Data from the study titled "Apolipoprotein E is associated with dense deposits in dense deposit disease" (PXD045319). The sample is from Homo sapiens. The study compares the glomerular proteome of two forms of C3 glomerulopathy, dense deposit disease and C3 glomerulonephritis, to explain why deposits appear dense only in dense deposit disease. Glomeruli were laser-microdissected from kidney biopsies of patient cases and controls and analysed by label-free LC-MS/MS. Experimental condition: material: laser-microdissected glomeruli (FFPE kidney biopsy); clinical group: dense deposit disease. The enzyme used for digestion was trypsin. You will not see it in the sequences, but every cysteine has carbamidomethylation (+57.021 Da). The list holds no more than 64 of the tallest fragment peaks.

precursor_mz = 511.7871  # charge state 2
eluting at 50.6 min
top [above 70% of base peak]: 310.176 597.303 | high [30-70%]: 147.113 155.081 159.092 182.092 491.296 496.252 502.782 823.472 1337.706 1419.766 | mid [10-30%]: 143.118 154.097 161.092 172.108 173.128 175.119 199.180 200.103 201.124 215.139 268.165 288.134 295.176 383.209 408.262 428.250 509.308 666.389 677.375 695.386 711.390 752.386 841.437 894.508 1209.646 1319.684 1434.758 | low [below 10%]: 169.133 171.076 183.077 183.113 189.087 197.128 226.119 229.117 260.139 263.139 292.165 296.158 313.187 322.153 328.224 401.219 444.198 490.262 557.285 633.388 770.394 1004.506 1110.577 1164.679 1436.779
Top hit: QAIITWYK (0.99)
Modified residues: none | Molecular formula: C50H75N11O12 | Monoisotopic mass: 1021.5597 Da | Mass error: -0.0 ppm | Cleavages seen: 7 of 7 | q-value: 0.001 | Organism: Homo sapiens | Specificity: one end was not made by the enzyme | Stretches of unproven order: none
Annotation:
y1 147.113
immonium W 159.092
a2 172.108
b2-H2O 182.092
b2-NH3 183.077
internal IT-H2O 197.128
b2 200.103
internal IT 215.139
internal TW-CO 260.139
internal TW 288.134
y2-H2O 292.165
b3-H2O 295.176
b3-NH3 296.158
y2 310.176
b3 313.187
internal IIT 328.224
internal ITW-H2O 383.209
internal ITW 401.219
b4-H2O 408.262
y3 496.252
precursor-H2O^2+ 502.782
b5-H2O 509.308
y4 597.303
b6-H2O 695.386
y6 823.472
y7 894.508